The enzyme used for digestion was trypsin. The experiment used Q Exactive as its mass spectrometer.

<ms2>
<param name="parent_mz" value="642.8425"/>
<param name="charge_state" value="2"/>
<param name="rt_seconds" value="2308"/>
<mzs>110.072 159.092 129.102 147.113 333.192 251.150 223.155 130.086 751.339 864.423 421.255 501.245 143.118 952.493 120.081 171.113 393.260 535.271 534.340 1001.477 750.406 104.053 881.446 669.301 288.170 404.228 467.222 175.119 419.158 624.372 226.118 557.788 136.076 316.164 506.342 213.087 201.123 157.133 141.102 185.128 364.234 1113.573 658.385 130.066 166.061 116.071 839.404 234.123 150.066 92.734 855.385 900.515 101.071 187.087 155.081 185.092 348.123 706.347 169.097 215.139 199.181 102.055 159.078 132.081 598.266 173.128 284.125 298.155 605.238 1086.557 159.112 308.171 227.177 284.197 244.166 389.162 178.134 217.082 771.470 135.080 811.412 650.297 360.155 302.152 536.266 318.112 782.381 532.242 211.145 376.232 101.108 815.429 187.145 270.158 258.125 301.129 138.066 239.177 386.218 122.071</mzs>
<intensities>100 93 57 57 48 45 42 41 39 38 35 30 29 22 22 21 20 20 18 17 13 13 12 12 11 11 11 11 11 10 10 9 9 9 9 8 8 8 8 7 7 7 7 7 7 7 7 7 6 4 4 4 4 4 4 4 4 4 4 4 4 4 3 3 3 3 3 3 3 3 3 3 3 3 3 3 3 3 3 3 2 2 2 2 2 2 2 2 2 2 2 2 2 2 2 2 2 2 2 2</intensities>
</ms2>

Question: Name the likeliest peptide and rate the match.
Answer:
1. GLLHITDMAWK [confident]

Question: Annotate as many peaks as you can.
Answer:
147.113 → y1+
333.192 → y2+
404.228 → y3+
535.271 → y4+
650.297 → y5+
751.339 → y6+
864.423 → y7+
1001.477 → y8+
501.245 → y8++
557.788 → y9++
171.113 → b2+
284.197 → b3+
421.255 → b4+
534.340 → b5+
750.406 → b7+
881.446 → b8+
952.493 → b9+
129.102 → y1-H2O+
130.086 → y1-NH3+
316.164 → y2-NH3+
386.218 → y3-H2O+
143.118 → a2+
393.260 → a4+
506.342 → a5+
187.145 → internal-IT-CO
199.181 → internal-LL-CO
215.139 → internal-IT
217.082 → internal-TD
223.155 → internal-LH-CO
227.177 → internal-LL
251.150 → internal-LH
258.125 → internal-AW
318.112 → internal-DMA
348.123 → internal-TDM
364.234 → internal-LLH
389.162 → internal-MAW
419.158 → internal-TDMA
467.222 → internal-HITD
101.108 → immonium K
104.053 → immonium M
110.072 → immonium H
159.092 → immonium W

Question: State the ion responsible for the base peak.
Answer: Assignment for m/z 110.072: immonium H, i.e. the immonium ion of histidine.

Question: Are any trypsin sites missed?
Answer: Zero.

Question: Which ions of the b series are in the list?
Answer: b2, b3, b4, b5, b7, b8 and b9.